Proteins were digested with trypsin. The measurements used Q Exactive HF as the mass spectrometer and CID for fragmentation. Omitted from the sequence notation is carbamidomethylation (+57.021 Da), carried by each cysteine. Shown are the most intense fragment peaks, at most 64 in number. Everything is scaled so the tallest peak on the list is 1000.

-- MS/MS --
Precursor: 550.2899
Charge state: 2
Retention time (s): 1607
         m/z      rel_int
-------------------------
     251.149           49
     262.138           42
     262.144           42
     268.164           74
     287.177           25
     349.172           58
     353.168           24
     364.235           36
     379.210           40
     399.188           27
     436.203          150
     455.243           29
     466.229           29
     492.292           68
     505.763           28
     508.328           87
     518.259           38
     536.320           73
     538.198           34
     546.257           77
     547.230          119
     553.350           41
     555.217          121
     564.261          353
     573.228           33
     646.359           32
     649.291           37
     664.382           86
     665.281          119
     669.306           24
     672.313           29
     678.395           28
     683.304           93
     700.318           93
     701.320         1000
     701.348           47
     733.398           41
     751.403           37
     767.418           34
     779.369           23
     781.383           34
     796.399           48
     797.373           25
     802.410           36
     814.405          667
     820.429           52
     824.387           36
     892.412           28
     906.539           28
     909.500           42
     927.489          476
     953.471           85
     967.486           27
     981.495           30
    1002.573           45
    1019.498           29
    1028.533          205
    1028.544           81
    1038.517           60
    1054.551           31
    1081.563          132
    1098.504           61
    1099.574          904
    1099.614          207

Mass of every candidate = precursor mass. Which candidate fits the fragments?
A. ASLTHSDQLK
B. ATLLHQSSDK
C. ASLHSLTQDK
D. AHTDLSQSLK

Select B (ATLLHQSSDK).

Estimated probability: 0.99
Peak identities: 701.320 [y6]; 1099.574 [parent]; 814.405 [y7]; 927.489 [y8]; 564.261 [y5]; 1028.533 [y9]; 436.203 [y4]; 547.230 [y5-NH3]; 683.304 [y6-H2O]; 508.328 [a5]; 664.382 [b6]; 953.471 [b9]; 546.257 [y5-H2O]; 268.164 [b3-H2O]; 536.320 [b5]; 492.292 [int LLHQ]; 349.172 [y3]; 820.429 [b8-H2O]; 251.149 [int LH]; 796.399 [y7-H2O]; 262.138 [y2]; 733.398 [b7-H2O]; 379.210 [int LHQ]; 751.403 [b7]; 364.235 [int LLH]; 646.359 [b6-H2O]; 455.243 [y8-H2O^2]; 505.763 [y9-H2O^2]; 399.188 [y7-NH3^2]; 797.373 [y7-NH3]